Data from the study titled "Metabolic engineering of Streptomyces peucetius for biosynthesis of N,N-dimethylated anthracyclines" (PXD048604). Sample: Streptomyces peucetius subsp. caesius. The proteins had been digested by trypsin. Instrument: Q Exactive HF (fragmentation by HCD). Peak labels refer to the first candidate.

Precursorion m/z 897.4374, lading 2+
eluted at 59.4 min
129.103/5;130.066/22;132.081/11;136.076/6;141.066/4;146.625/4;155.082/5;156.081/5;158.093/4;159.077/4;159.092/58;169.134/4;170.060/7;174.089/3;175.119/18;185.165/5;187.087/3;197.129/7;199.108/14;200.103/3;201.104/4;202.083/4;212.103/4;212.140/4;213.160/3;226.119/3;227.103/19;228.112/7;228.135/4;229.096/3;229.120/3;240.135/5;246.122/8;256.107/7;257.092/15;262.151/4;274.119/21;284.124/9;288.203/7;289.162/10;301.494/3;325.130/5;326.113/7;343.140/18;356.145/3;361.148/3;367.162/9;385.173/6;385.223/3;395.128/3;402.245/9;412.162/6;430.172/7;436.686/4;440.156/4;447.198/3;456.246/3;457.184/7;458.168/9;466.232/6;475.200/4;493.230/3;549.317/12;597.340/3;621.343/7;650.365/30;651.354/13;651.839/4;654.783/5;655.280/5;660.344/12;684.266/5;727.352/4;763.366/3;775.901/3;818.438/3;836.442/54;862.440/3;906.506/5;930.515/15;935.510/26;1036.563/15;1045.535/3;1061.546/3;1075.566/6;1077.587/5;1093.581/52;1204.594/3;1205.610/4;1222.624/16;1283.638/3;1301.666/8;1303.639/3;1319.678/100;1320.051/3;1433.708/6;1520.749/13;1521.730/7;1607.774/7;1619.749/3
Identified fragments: [(175.119, "y1"), (288.203, "y2"), (402.245, "y3"), (549.317, "y4"), (650.365, "y5"), (836.442, "y6"), (935.510, "y7"), (1036.563, "y8"), (1093.581, "y9"), (1222.624, "y10"), (1319.678, "y11"), (660.344, "y11²⁺"), (1433.708, "y12"), (1520.749, "y13"), (1607.774, "y14"), (274.119, "b2"), (361.148, "b3"), (475.200, "b4"), (1619.749, "b14"), (158.093, "y1-NH3"), (385.223, "y3-NH3"), (818.438, "y6-H2O"), (1075.566, "y9-H2O"), (1205.610, "y10-NH3"), (1301.666, "y11-H2O"), (256.107, "b2-H2O"), (343.140, "b3-H2O"), (457.184, "b4-H2O"), (458.168, "b4-NH3"), (684.266, "b6-NH3"), (246.122, "a2"), (447.198, "a4"), (141.066, "GT-H2O internal"), (159.077, "GT internal"), (174.089, "SN-CO internal"), (199.108, "PE-CO internal"), (202.083, "SN internal"), (212.103, "NP internal"), (227.103, "PE internal"), (228.135, "NL internal"), (284.124, "PEG internal"), (385.173, "PEGT internal"), (159.092, "immonium W")]
Match: WSSNPEGTVWTFNLR, probability 99%
Calculated monoisotopic mass: 1792.8533 Da | Mass error: +3.9 ppm | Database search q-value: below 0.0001 | Observed mass: 1792.860 Da